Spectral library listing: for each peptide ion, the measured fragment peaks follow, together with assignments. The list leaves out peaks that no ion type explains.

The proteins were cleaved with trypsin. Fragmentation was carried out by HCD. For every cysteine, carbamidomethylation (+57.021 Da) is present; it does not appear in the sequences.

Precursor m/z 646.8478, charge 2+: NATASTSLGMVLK
145.097	268	internal AT-CO
147.113	237	y1+
155.081	64	internal AT-H2O
158.092	908	a2+
169.061	114	b2-NH3+
173.092	220	internal AT
186.087	826	b2+
260.196	257	y2+
269.124	655	b3-H2O+
270.108	161	b3-NH3+
287.134	323	b3+
340.161	257	b4-H2O+
359.264	192	y3+
389.186	61	internal SLGM
490.306	63	y4+
545.302	109	y11-H2O++
547.328	488	y5+
660.409	222	y6+
747.446	436	y7+
848.493	429	y8+
935.522	999	y9+
1006.559	779	y10+
1089.597	52	y11-H2O+
1107.605	838	y11+
P(correct): 0.99